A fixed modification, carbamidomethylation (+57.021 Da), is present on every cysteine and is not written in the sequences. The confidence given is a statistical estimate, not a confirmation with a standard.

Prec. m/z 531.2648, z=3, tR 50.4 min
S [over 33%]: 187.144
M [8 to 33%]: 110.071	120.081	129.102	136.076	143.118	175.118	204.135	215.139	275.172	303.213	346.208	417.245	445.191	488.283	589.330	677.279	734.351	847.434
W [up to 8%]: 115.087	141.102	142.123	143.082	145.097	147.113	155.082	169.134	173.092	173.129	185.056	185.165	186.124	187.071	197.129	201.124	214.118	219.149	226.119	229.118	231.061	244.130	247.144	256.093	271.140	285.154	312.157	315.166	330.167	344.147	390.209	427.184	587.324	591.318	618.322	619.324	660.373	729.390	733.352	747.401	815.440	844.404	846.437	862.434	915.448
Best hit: TLDDLTADSATAAAAGK
Reliability: 0.99
Modifications: none; Calculated monoisotopic mass: 1590.7737 Da; Precursor error: -0.7 ppm; Matched intensity: 59%; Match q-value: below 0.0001
Ions assigned: internal-AA-CO at 115.087; y1-H2O at 129.102; internal-AA at 143.082; internal-TA-CO at 145.097; y1 at 147.113; internal-TA-H2O at 155.082; internal-TA at 173.092; y2-H2O at 186.124; internal-AD at 187.071; a2 at 187.144; b2-H2O at 197.129; internal-LD-CO at 201.124; y2 at 204.135; internal-AAA at 214.118; b2 at 215.139; internal-ATA-H2O at 226.119; internal-LD at 229.118; internal-DD at 231.061; internal-ATA at 244.130; internal-AAAG at 271.140; y3 at 275.172; internal-AAAA at 285.154; b3-H2O at 312.157; internal-ATAA at 315.166; b3 at 330.167; internal-LDD at 344.147; y4 at 346.208; y5 at 417.245; b4-H2O at 427.184; b4 at 445.191; y6 at 488.283; y7 at 589.330; y8 at 660.373; y9-H2O at 729.390; y9 at 747.401; y10 at 862.434; y11-H2O at 915.448
Another precursor seems to contribute: TLLDIDNTR/2 at m/z 530.78, with y1 at 175.118; y3 at 390.209; y5 at 618.322; y6 at 733.352; y7 at 846.437

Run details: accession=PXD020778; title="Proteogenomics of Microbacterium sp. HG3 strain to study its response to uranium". This sample is of Microbacterium sp. origin. Recorded for this sample: strain: HG3. Digest: trypsin. Instrument of acquisition: Q Exactive HF.